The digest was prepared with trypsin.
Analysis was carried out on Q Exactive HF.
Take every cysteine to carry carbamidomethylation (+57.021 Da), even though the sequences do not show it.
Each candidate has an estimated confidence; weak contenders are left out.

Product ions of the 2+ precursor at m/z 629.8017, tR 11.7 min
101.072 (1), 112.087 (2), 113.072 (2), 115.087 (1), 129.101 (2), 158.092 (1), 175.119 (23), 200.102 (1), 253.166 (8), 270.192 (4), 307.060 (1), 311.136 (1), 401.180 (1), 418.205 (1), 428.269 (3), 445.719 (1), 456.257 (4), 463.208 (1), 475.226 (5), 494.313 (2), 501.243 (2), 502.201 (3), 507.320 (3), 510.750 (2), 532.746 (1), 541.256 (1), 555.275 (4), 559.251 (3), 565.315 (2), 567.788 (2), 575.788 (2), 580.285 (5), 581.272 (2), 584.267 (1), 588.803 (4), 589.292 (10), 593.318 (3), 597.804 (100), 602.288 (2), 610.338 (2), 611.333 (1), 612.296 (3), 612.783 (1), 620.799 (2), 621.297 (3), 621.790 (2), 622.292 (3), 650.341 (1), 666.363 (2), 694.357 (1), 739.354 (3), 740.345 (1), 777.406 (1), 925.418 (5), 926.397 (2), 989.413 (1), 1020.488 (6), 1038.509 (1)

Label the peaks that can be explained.
175.119 = y1, 418.205 = y3, 989.413 = y8, 270.192 = b2, 456.257 = b4, 593.318 = b5, 158.092 = y1-NH3, 401.180 = y3-NH3, 501.243 = y4-CH4SO, 602.288 = y5-CH4SO, 739.354 = y6-CH4SO, 925.418 = y8-CH4SO, 253.166 = b2-NH3, 777.406 = b7-CH4SO, 1020.488 = b9-CH4SO, 597.804 = parent-CH4SO^2, 620.799 = parent-H2O^2, 101.072 = Imm-Q, 112.087 = Imm-R-NH3, 621.297 = parent-H2O^2 iso1

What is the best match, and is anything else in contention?
LRGEHTM(+15.99)QDR
Match confidence: 99%
Could also be: nothing close